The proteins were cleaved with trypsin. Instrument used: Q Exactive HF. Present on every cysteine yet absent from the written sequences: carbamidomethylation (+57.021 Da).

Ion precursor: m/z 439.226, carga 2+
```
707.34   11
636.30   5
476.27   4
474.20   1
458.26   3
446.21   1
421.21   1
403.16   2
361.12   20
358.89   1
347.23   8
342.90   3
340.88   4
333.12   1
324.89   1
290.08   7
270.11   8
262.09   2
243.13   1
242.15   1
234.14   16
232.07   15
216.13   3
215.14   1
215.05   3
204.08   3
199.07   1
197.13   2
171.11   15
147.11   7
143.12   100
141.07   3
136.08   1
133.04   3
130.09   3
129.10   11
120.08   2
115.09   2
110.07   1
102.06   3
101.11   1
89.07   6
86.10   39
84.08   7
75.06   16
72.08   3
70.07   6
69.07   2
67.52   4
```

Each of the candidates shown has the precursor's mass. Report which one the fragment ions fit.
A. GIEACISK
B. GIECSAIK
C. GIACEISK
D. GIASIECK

C, which is GIACEISK. Matches among the b and y ions: 5 for A, 3 for B, 8 for C and 5 for D.

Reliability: very strong, 99%
Marked peaks: a2 (143.12); imm(L/I) (86.10); internal ACE (361.12); y2 (234.14); internal AC (232.07); b2 (171.11); y6 (707.34); y1-H2O (129.10); y3 (347.23); y1 (147.11); imm(K-NH3) (84.08); internal CE (290.08); y5 (636.30); y4 (476.27); y2-H2O (216.13); imm(C(cam)) (133.04); imm(E) (102.06); y1-NH3 (130.09); internal AC-CO (204.08); y4-H2O (458.26); internal CEI (403.16); internal CE-CO (262.09); internal EI-CO (215.14); internal IACE (474.20); internal EI (243.13); b3 (242.15); imm(K) (101.11)